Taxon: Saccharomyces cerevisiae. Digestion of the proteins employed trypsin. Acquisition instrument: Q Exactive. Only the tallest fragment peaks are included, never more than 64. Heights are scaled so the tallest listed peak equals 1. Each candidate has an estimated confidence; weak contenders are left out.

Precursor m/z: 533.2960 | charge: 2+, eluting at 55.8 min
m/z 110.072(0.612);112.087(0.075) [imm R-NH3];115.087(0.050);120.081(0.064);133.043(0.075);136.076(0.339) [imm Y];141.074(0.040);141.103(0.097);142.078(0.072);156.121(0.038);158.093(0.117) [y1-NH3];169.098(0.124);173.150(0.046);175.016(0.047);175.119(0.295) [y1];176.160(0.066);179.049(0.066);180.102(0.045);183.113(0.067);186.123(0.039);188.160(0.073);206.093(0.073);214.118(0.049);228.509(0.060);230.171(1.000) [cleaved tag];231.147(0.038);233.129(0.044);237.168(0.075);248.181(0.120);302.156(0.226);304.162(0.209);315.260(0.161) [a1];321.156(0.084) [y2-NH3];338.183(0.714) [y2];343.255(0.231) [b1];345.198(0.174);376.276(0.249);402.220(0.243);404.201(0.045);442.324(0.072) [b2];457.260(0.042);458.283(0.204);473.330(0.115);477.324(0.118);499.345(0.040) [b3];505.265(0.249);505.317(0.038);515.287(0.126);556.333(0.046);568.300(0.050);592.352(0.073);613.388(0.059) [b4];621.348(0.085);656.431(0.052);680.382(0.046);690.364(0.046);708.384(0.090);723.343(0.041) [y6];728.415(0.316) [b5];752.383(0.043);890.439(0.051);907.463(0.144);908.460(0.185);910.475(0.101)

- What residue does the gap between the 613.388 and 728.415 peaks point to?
  With a residue mass of 115.027, aspartate (D) matches the gap of 115.027.

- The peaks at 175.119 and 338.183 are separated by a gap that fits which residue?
  Subtraction gives 163.064, which matches the residue mass of tyrosine (Y) (163.063).

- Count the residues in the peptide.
  The peptide has 7 residues.

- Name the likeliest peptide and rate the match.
  [TMT6plex]-IVGNDYR
Posterior probability: 0.98

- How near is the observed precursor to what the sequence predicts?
  m/z calculated: 533.2982. Resulting error: -4.0 ppm.

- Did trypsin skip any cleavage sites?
  No, none.

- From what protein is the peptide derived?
  Urea amidolyase (DUR1,2, P32528), residues 1122 to 1128.